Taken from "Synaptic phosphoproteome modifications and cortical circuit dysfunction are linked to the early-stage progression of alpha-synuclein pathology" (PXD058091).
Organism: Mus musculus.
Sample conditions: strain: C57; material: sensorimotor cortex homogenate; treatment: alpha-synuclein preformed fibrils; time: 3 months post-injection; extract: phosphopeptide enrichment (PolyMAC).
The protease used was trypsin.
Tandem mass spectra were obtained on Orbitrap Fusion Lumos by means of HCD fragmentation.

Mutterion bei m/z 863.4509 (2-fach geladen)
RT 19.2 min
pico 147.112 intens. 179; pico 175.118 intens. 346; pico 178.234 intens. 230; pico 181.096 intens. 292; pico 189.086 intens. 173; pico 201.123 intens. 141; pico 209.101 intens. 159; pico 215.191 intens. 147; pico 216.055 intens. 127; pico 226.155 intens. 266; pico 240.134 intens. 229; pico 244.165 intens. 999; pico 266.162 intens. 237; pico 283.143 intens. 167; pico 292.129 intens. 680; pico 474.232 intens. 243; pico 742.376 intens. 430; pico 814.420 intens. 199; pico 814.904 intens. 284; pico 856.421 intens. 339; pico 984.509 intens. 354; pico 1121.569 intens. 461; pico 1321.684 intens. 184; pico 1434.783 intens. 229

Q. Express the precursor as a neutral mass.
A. Subtract 1.00728 from the m/z and multiply the result by 2: 1724.887 Da.

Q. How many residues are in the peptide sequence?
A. Residues: 15.

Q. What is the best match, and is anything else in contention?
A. YQLSIHKNPNASEPK
How sure: firm

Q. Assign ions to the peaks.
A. 147.11 y1; 244.17 y2; 856.42 y8; 1121.57 y10; 1321.68 y12; 1434.78 y13; 292.13 b2; 742.38 b6; 226.16 y2-18; 474.23 b4-18; 201.12 internal-LS; 266.16 internal-HK

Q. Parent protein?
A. Sodium/potassium-transporting ATPase subunit alpha-1 (Atp1a1, Q8VDN2), residues 488 to 502.

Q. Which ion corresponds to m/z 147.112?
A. The ion y1 gives the peak at m/z 147.112; it corresponds to the last residue (K), charge 1+.